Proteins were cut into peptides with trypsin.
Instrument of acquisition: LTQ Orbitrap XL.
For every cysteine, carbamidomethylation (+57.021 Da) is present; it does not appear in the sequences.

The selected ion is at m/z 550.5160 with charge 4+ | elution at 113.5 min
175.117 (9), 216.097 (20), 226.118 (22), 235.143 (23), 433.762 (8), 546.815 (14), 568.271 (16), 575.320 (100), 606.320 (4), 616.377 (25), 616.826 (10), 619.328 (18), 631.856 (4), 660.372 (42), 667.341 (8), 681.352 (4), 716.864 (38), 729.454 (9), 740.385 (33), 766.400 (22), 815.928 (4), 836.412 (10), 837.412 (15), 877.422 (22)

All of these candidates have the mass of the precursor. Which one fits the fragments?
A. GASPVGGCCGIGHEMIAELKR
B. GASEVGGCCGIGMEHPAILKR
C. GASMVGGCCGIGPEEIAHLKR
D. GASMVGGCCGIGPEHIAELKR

Candidate D: GASMVGGCCGIGPEHIAELKR. The matched b and y ions number 5 for A, 2 for B, 9 for C and 11 for D.

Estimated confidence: firm
Annotated peaks:
y1: 175.117
y5: 616.377
y6: 729.454
y7(2+): 433.762
y9(2+): 546.815
y10(2+): 575.320
y11(2+): 631.856
y12(2+): 660.372
y13(2+): 740.385
y16(2+): 877.422
b3: 216.097